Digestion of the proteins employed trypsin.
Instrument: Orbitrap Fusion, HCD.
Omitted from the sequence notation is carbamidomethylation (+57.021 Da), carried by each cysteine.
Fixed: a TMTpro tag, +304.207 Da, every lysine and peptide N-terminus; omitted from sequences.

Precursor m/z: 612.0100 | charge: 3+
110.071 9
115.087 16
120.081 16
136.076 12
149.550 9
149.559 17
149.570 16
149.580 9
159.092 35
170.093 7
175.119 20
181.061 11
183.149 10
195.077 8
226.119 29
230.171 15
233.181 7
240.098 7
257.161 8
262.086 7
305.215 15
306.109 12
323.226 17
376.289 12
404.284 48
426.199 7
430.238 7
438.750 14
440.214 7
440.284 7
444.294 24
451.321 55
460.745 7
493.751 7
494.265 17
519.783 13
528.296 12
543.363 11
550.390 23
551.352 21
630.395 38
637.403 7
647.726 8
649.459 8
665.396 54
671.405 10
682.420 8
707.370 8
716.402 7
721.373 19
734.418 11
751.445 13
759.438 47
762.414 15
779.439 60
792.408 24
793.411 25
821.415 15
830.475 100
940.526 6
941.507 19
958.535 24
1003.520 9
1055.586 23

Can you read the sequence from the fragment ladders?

Precursor m/z 612.0100, charge 3+, neutral mass 1833.008 Da.

The y series is read from the C-terminus and starts from water plus a proton (19.018):
y1 175.119: +156.101 = R
y 444.294: +269.175 = tentatively L/I + R, order unknown
y 543.363: +99.069 = V
y 630.395: +87.032 = S
y 759.438: +129.043 = E
y 830.475: +71.037 = A
y 958.535: +128.060 = Q
y 1055.586: +97.051 = P
Taking the last y ion from MH+ leaves 778.43 = a stretch of undetermined residues

b series, read from the N-terminus, beginning at a proton (1.007):
b1 404.284: +403.277 = V with the terminal +304.21
b2 551.352: +147.068 = F
b3 665.396: +114.044 = N
b4 779.439: +114.043 = N

So far the sequence reads VFNNPQAESV(269.175 Da)R, with masses in place of the unread parts.

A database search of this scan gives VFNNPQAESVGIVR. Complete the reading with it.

269.175 = GIV (calculated 269.174)
The peptide's calculated mass is 1833.007 Da.

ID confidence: 99%
Peak identities:
y1+ +R: 175.119
y4+ +GIV: 444.294
y5+ +V: 543.363
y6+ +S: 630.395
y7+ +E: 759.438
y8+ +A: 830.475
y9+ +Q: 958.535
y10+ +P: 1055.586
y10++: 528.296
b1+ +V: 404.284
b2+ +F: 551.352
b3+ +N: 665.396
b4+ +N: 779.439
y2-NH3+: 257.161
y9-H2O+: 940.526
y9-NH3+: 941.507
y10-NH3++: 519.783
b4-NH3+: 762.414
a1+: 376.289
a3+: 637.403
a4+: 751.445
int. PQ: 226.119
int. PQAE: 426.199
immonium F: 120.081
intact tag: 305.215